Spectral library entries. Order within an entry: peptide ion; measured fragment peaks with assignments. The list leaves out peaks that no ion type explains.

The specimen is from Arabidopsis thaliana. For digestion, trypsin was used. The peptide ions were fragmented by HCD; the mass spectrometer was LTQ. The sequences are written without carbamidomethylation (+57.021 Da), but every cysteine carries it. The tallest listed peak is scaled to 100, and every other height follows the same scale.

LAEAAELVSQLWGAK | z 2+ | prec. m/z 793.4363
102.0552:14 (imm. E)
129.1018:15 (y1-H2O)
130.0862:10 (y1-NH3)
147.1125:23 (y1)
157.1331:53 (a2)
185.1282:100 (b2)
272.1234:59 (int AEA)
275.1706:52 (y3)
314.1703:64 (b3)
343.1603:24 (int AEAA)
385.2089:42 (b4)
428.2508:16 (a5)
456.2473:14 (b5)
461.2495:59 (y4)
574.3336:21 (y5)
585.2858:26 (b6)
698.3717:11 (b7)
702.3922:12 (y6)
789.4229:68 (y7)
888.4919:59 (y8)
1001.5756:38 (y9)
1130.6188:35 (y10)
1201.6541:25 (y11)
1272.6899:15 (y12)
Confidence: 0.99

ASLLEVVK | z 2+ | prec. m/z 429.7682
129.1020:52 (y1-H2O)
130.0860:31 (y1-NH3)
131.0811:67 (a2)
147.1124:68 (y1)
159.0760:53 (b2)
246.1806:41 (y2)
254.1491:32 (b3-H2O)
342.2007:27 (int LEV)
345.2502:29 (y3)
356.2169:26 (int LLE)
455.2856:15 (int LLEV)
456.2805:15 (y4-H2O)
474.2896:60 (y4)
587.3752:100 (y5)
700.4588:57 (y6)
787.4921:30 (y7)
Confidence: 0.99